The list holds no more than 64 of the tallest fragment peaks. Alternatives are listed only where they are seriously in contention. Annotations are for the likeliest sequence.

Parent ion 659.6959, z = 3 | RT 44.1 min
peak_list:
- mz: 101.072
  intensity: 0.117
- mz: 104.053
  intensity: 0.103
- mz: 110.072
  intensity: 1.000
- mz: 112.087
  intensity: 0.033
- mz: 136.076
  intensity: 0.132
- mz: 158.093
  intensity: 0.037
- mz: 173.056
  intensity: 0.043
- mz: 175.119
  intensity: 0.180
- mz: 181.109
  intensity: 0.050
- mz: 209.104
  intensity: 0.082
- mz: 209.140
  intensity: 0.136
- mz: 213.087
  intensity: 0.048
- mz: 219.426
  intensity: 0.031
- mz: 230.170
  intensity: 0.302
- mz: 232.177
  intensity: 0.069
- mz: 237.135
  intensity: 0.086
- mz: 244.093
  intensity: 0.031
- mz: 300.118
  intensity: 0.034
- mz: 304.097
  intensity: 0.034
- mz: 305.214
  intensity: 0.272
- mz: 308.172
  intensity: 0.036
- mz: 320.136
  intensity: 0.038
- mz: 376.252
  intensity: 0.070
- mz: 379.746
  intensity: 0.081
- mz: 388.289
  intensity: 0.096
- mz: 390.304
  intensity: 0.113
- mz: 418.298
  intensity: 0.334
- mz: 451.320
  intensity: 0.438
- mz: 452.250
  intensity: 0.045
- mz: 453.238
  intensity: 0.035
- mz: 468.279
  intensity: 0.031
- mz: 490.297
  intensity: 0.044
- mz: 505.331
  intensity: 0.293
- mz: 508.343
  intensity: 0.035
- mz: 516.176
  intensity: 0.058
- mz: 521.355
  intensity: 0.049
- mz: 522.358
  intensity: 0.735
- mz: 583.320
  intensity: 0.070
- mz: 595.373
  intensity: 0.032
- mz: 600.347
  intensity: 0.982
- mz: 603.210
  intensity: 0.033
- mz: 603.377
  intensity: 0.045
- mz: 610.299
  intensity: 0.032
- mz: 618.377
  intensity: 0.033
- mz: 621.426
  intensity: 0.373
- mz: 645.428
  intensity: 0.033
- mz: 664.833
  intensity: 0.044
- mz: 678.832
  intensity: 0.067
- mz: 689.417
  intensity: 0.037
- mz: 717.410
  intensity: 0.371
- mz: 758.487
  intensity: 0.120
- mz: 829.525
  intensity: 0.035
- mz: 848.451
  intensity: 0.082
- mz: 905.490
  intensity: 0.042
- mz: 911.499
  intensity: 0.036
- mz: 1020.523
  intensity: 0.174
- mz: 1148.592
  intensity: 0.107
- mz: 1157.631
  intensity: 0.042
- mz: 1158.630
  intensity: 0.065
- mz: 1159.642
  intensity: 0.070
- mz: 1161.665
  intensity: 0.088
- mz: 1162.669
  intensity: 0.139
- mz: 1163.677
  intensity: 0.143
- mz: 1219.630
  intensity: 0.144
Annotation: {"101.072": "imm(Q)", "104.053": "imm(M)", "110.072": "imm(H)", "173.056": "internal GD", "181.109": "internal AH-CO", "209.104": "internal AH", "209.140": "internal HV-CO", "213.087": "internal PD", "237.135": "internal HV", "244.093": "internal DQ", "300.118": "internal SPD", "304.097": "internal DMG", "305.214": "whole tag", "308.172": "internal AHV", "379.746": "y4 2+", "390.304": "a1", "418.298": "b1", "451.320": "y1", "505.331": "b2", "516.176": "internal PDMGD", "522.358": "y2", "621.426": "y3", "678.832": "b10 2+", "689.417": "a4", "717.410": "b4", "758.487": "y4", "829.525": "y5", "848.451": "b5"}
Plausible peptides:
1. (+304.21)-ISPDMGDQAHVAK(+304.21) (almost certain)
Molecular formula: C73[13C]14H143N19[15N]4O26S | Theoretical neutral mass: 1976.0646 Da | Precursor mass error: +0.6 ppm | Share of listed intensity explained: 59% | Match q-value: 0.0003 | Measured neutral mass: 1976.066 Da | Stretches of unproven order: P3-D4, G6-Q8

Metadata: The sample analysed here came from Arabidopsis thaliana. Protease: trypsin. Acquired on Q Exactive HF with HCD.